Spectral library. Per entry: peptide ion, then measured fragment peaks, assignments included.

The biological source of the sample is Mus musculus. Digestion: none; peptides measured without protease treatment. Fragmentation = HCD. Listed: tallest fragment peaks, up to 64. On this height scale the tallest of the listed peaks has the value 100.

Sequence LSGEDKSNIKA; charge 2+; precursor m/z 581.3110
moz:110.072 | RelativeIntensity:4
moz:120.081 | RelativeIntensity:3
moz:129.103 | RelativeIntensity:100
moz:130.050 | RelativeIntensity:4
moz:133.061 | RelativeIntensity:6
moz:136.062 | RelativeIntensity:3
moz:145.061 | RelativeIntensity:25 | assignment:int(SG)
moz:147.077 | RelativeIntensity:3
moz:147.113 | RelativeIntensity:3
moz:148.061 | RelativeIntensity:2
moz:155.118 | RelativeIntensity:4
moz:156.077 | RelativeIntensity:3
moz:159.077 | RelativeIntensity:3 | assignment:int(GE-CO)
moz:173.092 | RelativeIntensity:3
moz:173.129 | RelativeIntensity:19 | assignment:a2
moz:177.033 | RelativeIntensity:3
moz:179.049 | RelativeIntensity:7
moz:183.113 | RelativeIntensity:2 | assignment:b2-H2O
moz:187.072 | RelativeIntensity:3 | assignment:int(GE)
moz:197.165 | RelativeIntensity:2
moz:201.124 | RelativeIntensity:20 | assignment:b2
moz:203.067 | RelativeIntensity:3
moz:218.150 | RelativeIntensity:24 | assignment:y2
moz:220.093 | RelativeIntensity:2
moz:226.119 | RelativeIntensity:3
moz:230.150 | RelativeIntensity:2 | assignment:a3
moz:233.060 | RelativeIntensity:2
moz:240.135 | RelativeIntensity:8 | assignment:b3-H2O
moz:242.187 | RelativeIntensity:4 | assignment:int(IK)
moz:244.130 | RelativeIntensity:2 | assignment:int(DK)
moz:258.145 | RelativeIntensity:2 | assignment:b3
moz:274.104 | RelativeIntensity:5 | assignment:int(SGE)
moz:308.092 | RelativeIntensity:6
moz:387.188 | RelativeIntensity:2 | assignment:b4
moz:389.131 | RelativeIntensity:2 | assignment:int(SGED)
moz:481.252 | RelativeIntensity:12 | assignment:y9^2
moz:502.215 | RelativeIntensity:2 | assignment:b5
moz:524.768 | RelativeIntensity:25 | assignment:y10^2
moz:532.310 | RelativeIntensity:4 | assignment:y5
moz:536.786 | RelativeIntensity:2 | assignment:b10^2
moz:545.792 | RelativeIntensity:6
moz:558.289 | RelativeIntensity:2
moz:563.791 | RelativeIntensity:2
moz:571.291 | RelativeIntensity:2
moz:571.829 | RelativeIntensity:2
moz:572.285 | RelativeIntensity:2
moz:572.306 | RelativeIntensity:5 | assignment:p-H2O^2
moz:660.405 | RelativeIntensity:4 | assignment:y6
moz:686.385 | RelativeIntensity:2
moz:689.311 | RelativeIntensity:3
moz:744.354 | RelativeIntensity:8
moz:745.458 | RelativeIntensity:2
moz:775.433 | RelativeIntensity:5 | assignment:y7
moz:813.375 | RelativeIntensity:3 | assignment:b8-H2O
moz:831.386 | RelativeIntensity:13 | assignment:b8
moz:872.449 | RelativeIntensity:5
moz:873.517 | RelativeIntensity:2
moz:916.474 | RelativeIntensity:3 | assignment:a9
moz:918.453 | RelativeIntensity:2
moz:926.459 | RelativeIntensity:2 | assignment:b9-H2O
moz:944.470 | RelativeIntensity:16 | assignment:b9
moz:959.481 | RelativeIntensity:5
moz:961.497 | RelativeIntensity:11 | assignment:y9
moz:1048.529 | RelativeIntensity:7 | assignment:y10
Conf.: 99%

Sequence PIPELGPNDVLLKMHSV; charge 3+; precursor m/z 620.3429
moz:104.108 | RelativeIntensity:2
moz:110.072 | RelativeIntensity:5 | assignment:imm H
moz:120.081 | RelativeIntensity:3
moz:129.103 | RelativeIntensity:5
moz:179.049 | RelativeIntensity:4
moz:183.150 | RelativeIntensity:100 | assignment:a2
moz:184.074 | RelativeIntensity:16
moz:184.170 | RelativeIntensity:2
moz:193.123 | RelativeIntensity:2
moz:199.108 | RelativeIntensity:18 | assignment:int(PE-CO)
moz:205.119 | RelativeIntensity:6 | assignment:y2
moz:211.144 | RelativeIntensity:27 | assignment:b2
moz:212.103 | RelativeIntensity:2 | assignment:int(PN)
moz:225.099 | RelativeIntensity:2 | assignment:int(HS)
moz:227.103 | RelativeIntensity:38 | assignment:int(PE)
moz:229.119 | RelativeIntensity:2
moz:234.178 | RelativeIntensity:3
moz:269.107 | RelativeIntensity:5 | assignment:int(MH)
moz:308.091 | RelativeIntensity:3
moz:324.167 | RelativeIntensity:4 | assignment:y3-H2O
moz:327.130 | RelativeIntensity:3 | assignment:int(PND)
moz:340.187 | RelativeIntensity:12 | assignment:int(IPE)
moz:342.178 | RelativeIntensity:11 | assignment:y3
moz:342.203 | RelativeIntensity:2
moz:362.170 | RelativeIntensity:2
moz:384.152 | RelativeIntensity:4 | assignment:int(GPND)
moz:397.209 | RelativeIntensity:4 | assignment:int(PELG)
moz:455.208 | RelativeIntensity:2 | assignment:y4-H2O
moz:463.779 | RelativeIntensity:2 | assignment:y8^2
moz:473.219 | RelativeIntensity:5 | assignment:y4
moz:497.236 | RelativeIntensity:2
moz:510.287 | RelativeIntensity:2 | assignment:int(LKMH)
moz:517.274 | RelativeIntensity:2
moz:544.293 | RelativeIntensity:3
moz:550.297 | RelativeIntensity:10 | assignment:y15^3
moz:596.305 | RelativeIntensity:2
moz:601.313 | RelativeIntensity:9 | assignment:y5
moz:602.337 | RelativeIntensity:2
moz:623.371 | RelativeIntensity:2
moz:626.841 | RelativeIntensity:5 | assignment:y11^2
moz:646.346 | RelativeIntensity:3 | assignment:y12-H2O^2
moz:655.351 | RelativeIntensity:8 | assignment:y12^2
moz:702.888 | RelativeIntensity:2 | assignment:y13-H2O^2
moz:703.389 | RelativeIntensity:3 | assignment:y13-H2O^2 13C
moz:708.889 | RelativeIntensity:3
moz:709.390 | RelativeIntensity:3
moz:711.893 | RelativeIntensity:11 | assignment:y13^2
moz:714.398 | RelativeIntensity:8 | assignment:y6
moz:722.885 | RelativeIntensity:5
moz:723.332 | RelativeIntensity:9
moz:766.401 | RelativeIntensity:2
moz:767.409 | RelativeIntensity:2 | assignment:y14-H2O^2
moz:775.407 | RelativeIntensity:2
moz:776.414 | RelativeIntensity:3 | assignment:y14^2
moz:809.471 | RelativeIntensity:2 | assignment:y7-H2O
moz:815.935 | RelativeIntensity:4 | assignment:y15-H2O^2
moz:822.400 | RelativeIntensity:3
moz:824.941 | RelativeIntensity:21 | assignment:y15^2
moz:827.482 | RelativeIntensity:9 | assignment:y7
moz:926.550 | RelativeIntensity:3 | assignment:y8
moz:935.482 | RelativeIntensity:2
moz:1048.567 | RelativeIntensity:2
moz:1252.675 | RelativeIntensity:3 | assignment:y11
moz:1309.696 | RelativeIntensity:4 | assignment:y12
Conf.: 99%

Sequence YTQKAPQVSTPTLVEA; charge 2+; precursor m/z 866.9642
moz:101.072 | RelativeIntensity:19 | assignment:imm Q
moz:102.056 | RelativeIntensity:22 | assignment:imm E
moz:106.050 | RelativeIntensity:9
moz:110.072 | RelativeIntensity:20
moz:116.071 | RelativeIntensity:8
moz:120.081 | RelativeIntensity:29
moz:123.081 | RelativeIntensity:7
moz:129.103 | RelativeIntensity:100
moz:136.076 | RelativeIntensity:26 | assignment:imm Y
moz:147.077 | RelativeIntensity:8
moz:156.077 | RelativeIntensity:43
moz:159.092 | RelativeIntensity:18
moz:171.113 | RelativeIntensity:11
moz:181.097 | RelativeIntensity:15
moz:184.074 | RelativeIntensity:9
moz:185.092 | RelativeIntensity:8
moz:189.087 | RelativeIntensity:10
moz:190.053 | RelativeIntensity:13
moz:199.108 | RelativeIntensity:14
moz:199.144 | RelativeIntensity:12
moz:201.087 | RelativeIntensity:39 | assignment:y2-H2O
moz:201.124 | RelativeIntensity:14
moz:213.087 | RelativeIntensity:8
moz:215.139 | RelativeIntensity:9
moz:217.155 | RelativeIntensity:31
moz:219.098 | RelativeIntensity:14 | assignment:y2
moz:226.119 | RelativeIntensity:25
moz:229.118 | RelativeIntensity:22
moz:231.098 | RelativeIntensity:7
moz:240.134 | RelativeIntensity:15
moz:244.129 | RelativeIntensity:11
moz:263.103 | RelativeIntensity:12
moz:265.118 | RelativeIntensity:8 | assignment:b2
moz:294.182 | RelativeIntensity:14 | assignment:int(PTL-H2O)
moz:295.166 | RelativeIntensity:8
moz:303.138 | RelativeIntensity:8
moz:308.091 | RelativeIntensity:9
moz:312.192 | RelativeIntensity:14 | assignment:int(PTL)
moz:318.166 | RelativeIntensity:7 | assignment:y3
moz:325.187 | RelativeIntensity:12 | assignment:int(PQV)
moz:411.261 | RelativeIntensity:15 | assignment:int(PTLV)
moz:439.102 | RelativeIntensity:19
moz:471.228 | RelativeIntensity:10
moz:500.272 | RelativeIntensity:36
moz:521.272 | RelativeIntensity:9 | assignment:b4
moz:540.304 | RelativeIntensity:8 | assignment:int(PTLVE)
moz:592.310 | RelativeIntensity:28 | assignment:b5
moz:629.351 | RelativeIntensity:18 | assignment:y6
moz:642.834 | RelativeIntensity:10 | assignment:b12-H2O^2
moz:648.683 | RelativeIntensity:10
moz:679.131 | RelativeIntensity:9
moz:679.330 | RelativeIntensity:14
moz:679.529 | RelativeIntensity:20
moz:679.731 | RelativeIntensity:18
moz:679.931 | RelativeIntensity:9
moz:699.377 | RelativeIntensity:9 | assignment:b13-H2O^2
moz:773.861 | RelativeIntensity:12
moz:817.422 | RelativeIntensity:8 | assignment:b7
moz:853.414 | RelativeIntensity:10
moz:894.448 | RelativeIntensity:13
moz:916.490 | RelativeIntensity:16 | assignment:b8
moz:1003.520 | RelativeIntensity:8 | assignment:b9
moz:1104.570 | RelativeIntensity:25 | assignment:b10
moz:1187.618 | RelativeIntensity:7
Conf.: 99%

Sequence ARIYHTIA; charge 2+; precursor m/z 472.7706
moz:110.072 | RelativeIntensity:23 | assignment:imm H
moz:116.071 | RelativeIntensity:2
moz:118.087 | RelativeIntensity:9
moz:129.103 | RelativeIntensity:10
moz:130.050 | RelativeIntensity:2
moz:136.062 | RelativeIntensity:2
moz:136.076 | RelativeIntensity:3 | assignment:imm Y
moz:141.102 | RelativeIntensity:3
moz:143.118 | RelativeIntensity:3
moz:145.061 | RelativeIntensity:2
moz:155.082 | RelativeIntensity:4
moz:169.097 | RelativeIntensity:2
moz:169.134 | RelativeIntensity:3
moz:173.092 | RelativeIntensity:4
moz:184.074 | RelativeIntensity:4
moz:184.170 | RelativeIntensity:3
moz:185.092 | RelativeIntensity:2
moz:187.144 | RelativeIntensity:27 | assignment:int(TI-CO)
moz:197.129 | RelativeIntensity:3 | assignment:int(TI-H2O)
moz:201.087 | RelativeIntensity:2
moz:203.139 | RelativeIntensity:13 | assignment:y2
moz:211.119 | RelativeIntensity:7 | assignment:b2-NH3
moz:213.087 | RelativeIntensity:3
moz:215.139 | RelativeIntensity:21 | assignment:int(TI)
moz:228.146 | RelativeIntensity:5 | assignment:b2
moz:229.155 | RelativeIntensity:2
moz:230.150 | RelativeIntensity:2
moz:231.098 | RelativeIntensity:3
moz:231.171 | RelativeIntensity:2
moz:239.114 | RelativeIntensity:3 | assignment:int(HT)
moz:268.166 | RelativeIntensity:3
moz:307.182 | RelativeIntensity:52
moz:321.180 | RelativeIntensity:66 | assignment:b5^2
moz:335.693 | RelativeIntensity:8
moz:341.230 | RelativeIntensity:3 | assignment:b3
moz:348.701 | RelativeIntensity:44
moz:349.691 | RelativeIntensity:39
moz:357.706 | RelativeIntensity:21
moz:362.699 | RelativeIntensity:100 | assignment:b6-H2O^2
moz:371.704 | RelativeIntensity:92 | assignment:b6^2
moz:385.245 | RelativeIntensity:3
moz:392.235 | RelativeIntensity:9
moz:405.243 | RelativeIntensity:75
moz:406.233 | RelativeIntensity:4
moz:414.249 | RelativeIntensity:13
moz:419.241 | RelativeIntensity:14 | assignment:b7-H2O^2
moz:423.236 | RelativeIntensity:3 | assignment:y4-H2O
moz:428.246 | RelativeIntensity:11 | assignment:b7^2
moz:437.252 | RelativeIntensity:3 | assignment:y7^2
moz:463.765 | RelativeIntensity:37 | assignment:p-H2O^2
moz:476.299 | RelativeIntensity:5 | assignment:a4
moz:504.294 | RelativeIntensity:16 | assignment:b4
moz:522.268 | RelativeIntensity:2
moz:540.278 | RelativeIntensity:5
moz:551.258 | RelativeIntensity:2
moz:613.358 | RelativeIntensity:9 | assignment:a5
moz:641.353 | RelativeIntensity:32 | assignment:b5
moz:694.353 | RelativeIntensity:6
moz:698.374 | RelativeIntensity:15
moz:714.405 | RelativeIntensity:3 | assignment:a6
moz:724.390 | RelativeIntensity:13 | assignment:b6-H2O
moz:728.370 | RelativeIntensity:2
moz:742.400 | RelativeIntensity:12 | assignment:b6
moz:807.437 | RelativeIntensity:3
Conf.: 99%

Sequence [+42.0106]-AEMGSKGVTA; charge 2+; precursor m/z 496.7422
moz:102.056 | RelativeIntensity:100 | assignment:imm E
moz:104.053 | RelativeIntensity:38 | assignment:imm M
moz:109.065 | RelativeIntensity:9
moz:110.072 | RelativeIntensity:9
moz:111.044 | RelativeIntensity:8
moz:113.060 | RelativeIntensity:7
moz:114.055 | RelativeIntensity:71 | assignment:b1
moz:116.071 | RelativeIntensity:7
moz:120.081 | RelativeIntensity:24
moz:123.081 | RelativeIntensity:14
moz:127.076 | RelativeIntensity:9
moz:129.102 | RelativeIntensity:48
moz:130.050 | RelativeIntensity:9
moz:136.076 | RelativeIntensity:12
moz:165.091 | RelativeIntensity:8
moz:167.082 | RelativeIntensity:12
moz:167.107 | RelativeIntensity:6
moz:169.086 | RelativeIntensity:24
moz:173.092 | RelativeIntensity:14 | assignment:y2-H2O
moz:184.074 | RelativeIntensity:11
moz:185.092 | RelativeIntensity:7
moz:191.103 | RelativeIntensity:72 | assignment:y2
moz:194.154 | RelativeIntensity:13
moz:207.029 | RelativeIntensity:7
moz:207.102 | RelativeIntensity:7
moz:212.165 | RelativeIntensity:7
moz:213.123 | RelativeIntensity:7
moz:216.134 | RelativeIntensity:9 | assignment:int(SK)
moz:221.117 | RelativeIntensity:7
moz:225.112 | RelativeIntensity:16
moz:227.128 | RelativeIntensity:9
moz:233.096 | RelativeIntensity:13
moz:237.160 | RelativeIntensity:9
moz:243.098 | RelativeIntensity:95 | assignment:b2
moz:253.155 | RelativeIntensity:8
moz:255.145 | RelativeIntensity:7 | assignment:int(GSK-H2O)
moz:271.165 | RelativeIntensity:12
moz:273.156 | RelativeIntensity:8 | assignment:int(GSK)
moz:277.144 | RelativeIntensity:17
moz:295.115 | RelativeIntensity:10
moz:308.649 | RelativeIntensity:7
moz:330.177 | RelativeIntensity:8 | assignment:int(GSKG)
moz:337.176 | RelativeIntensity:28
moz:355.175 | RelativeIntensity:35
moz:374.138 | RelativeIntensity:9 | assignment:b3
moz:386.687 | RelativeIntensity:8
moz:401.251 | RelativeIntensity:9
moz:411.235 | RelativeIntensity:8
moz:429.246 | RelativeIntensity:32
moz:431.160 | RelativeIntensity:9 | assignment:b4
moz:475.288 | RelativeIntensity:11 | assignment:y5
moz:512.283 | RelativeIntensity:9
moz:530.294 | RelativeIntensity:17
moz:560.286 | RelativeIntensity:21
moz:562.319 | RelativeIntensity:11 | assignment:y6
moz:601.331 | RelativeIntensity:8 | assignment:y7-H2O
moz:619.341 | RelativeIntensity:82 | assignment:y7
moz:661.334 | RelativeIntensity:9
moz:671.318 | RelativeIntensity:12
moz:685.298 | RelativeIntensity:8 | assignment:b7-H2O
moz:703.308 | RelativeIntensity:18 | assignment:b7
moz:750.381 | RelativeIntensity:32 | assignment:y8
moz:774.382 | RelativeIntensity:9 | assignment:a8
moz:802.376 | RelativeIntensity:17 | assignment:b8
Conf.: 99%